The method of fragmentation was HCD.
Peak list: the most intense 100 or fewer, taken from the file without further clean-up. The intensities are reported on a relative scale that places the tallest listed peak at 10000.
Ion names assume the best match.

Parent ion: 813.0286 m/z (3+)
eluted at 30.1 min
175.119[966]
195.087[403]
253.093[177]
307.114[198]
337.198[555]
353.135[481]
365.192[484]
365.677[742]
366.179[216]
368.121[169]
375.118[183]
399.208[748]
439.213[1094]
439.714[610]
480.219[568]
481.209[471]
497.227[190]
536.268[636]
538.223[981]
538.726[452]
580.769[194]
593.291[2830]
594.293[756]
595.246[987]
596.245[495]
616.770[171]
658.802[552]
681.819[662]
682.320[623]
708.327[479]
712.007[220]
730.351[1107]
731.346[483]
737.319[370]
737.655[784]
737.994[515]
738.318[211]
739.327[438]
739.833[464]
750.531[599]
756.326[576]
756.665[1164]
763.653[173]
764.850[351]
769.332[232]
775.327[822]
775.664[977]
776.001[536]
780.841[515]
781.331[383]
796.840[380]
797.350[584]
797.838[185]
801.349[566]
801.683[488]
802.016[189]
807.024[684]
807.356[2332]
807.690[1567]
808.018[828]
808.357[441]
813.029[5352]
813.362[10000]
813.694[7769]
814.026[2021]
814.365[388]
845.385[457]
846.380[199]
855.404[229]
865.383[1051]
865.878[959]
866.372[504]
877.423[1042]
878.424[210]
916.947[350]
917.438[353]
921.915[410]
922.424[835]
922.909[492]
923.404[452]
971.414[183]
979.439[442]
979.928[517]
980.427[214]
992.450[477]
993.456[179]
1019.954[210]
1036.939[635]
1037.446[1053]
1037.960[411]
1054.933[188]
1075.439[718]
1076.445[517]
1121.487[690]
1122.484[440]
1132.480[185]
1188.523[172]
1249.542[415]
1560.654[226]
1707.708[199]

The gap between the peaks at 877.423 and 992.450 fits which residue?
Observed difference: 115.027. Matching residue: aspartate (D). Residue mass: 115.027.

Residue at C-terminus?
R, that is, arginine.

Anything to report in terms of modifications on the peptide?
No, there is none to report.

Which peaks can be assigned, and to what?
y1 175.12
GH internal 195.09
HD internal 253.09
a4 337.20
b4 365.19
y6(2+) 365.68
DLH internal 366.18
HDD internal 368.12
y3 399.21
y7(2+) 439.21
y7(2+)+i 439.71
b5 480.22
y4 536.27
b10(2+) 538.22
b10(2+)+i 538.73
y5 593.29
y5+i 594.29
b6 595.25
b6+i 596.25
y10-NH3(2+) 616.77
b12(2+) 658.80
y11(2+) 681.82
y11(2+)+i 682.32
b7 708.33
y6 730.35
y18(3+) 737.32
y18(3+)+i 737.66
y18(3+)+2i 737.99
y12(2+) 739.33
y12(2+)+i 739.83
y19(3+) 756.33
y19(3+)+i 756.67
y20(3+) 775.33
y20(3+)+i 775.66
y20(3+)+2i 776.00
b14(2+) 780.84
y13(2+) 796.84
precursor-H2O(3+) 807.02
precursor-NH3(3+) 807.36
precursor-NH3(3+)+i 807.69
precursor-NH3(3+)+2i 808.02
precursor-NH3(3+)+3i 808.36
precursor(3+) 813.03
precursor(3+)+i 813.36
precursor(3+)+2i 813.69
precursor(3+)+3i 814.03
b8 845.39
y14(2+) 865.38
y14(2+)+i 865.88
y14(2+)+2i 866.37
y7 877.42
y7+i 878.42
y15(2+) 921.92
y15(2+)+i 922.42
b16(2+) 922.91
b16(2+)+i 923.40
y16(2+) 979.44
y8 992.45
y8+i 993.46
b18(2+) 1019.95
y17(2+) 1036.94
y17(2+)+i 1037.45
b19-NH3(2+) 1054.93
b10 1075.44
b10+i 1076.45
y9 1121.49
y9+i 1122.48
b11 1188.52
y10 1249.54
b14 1560.65
b15 1707.71

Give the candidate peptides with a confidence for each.
LGGHDDLHDDLQEDFHGHSHR, probability 99%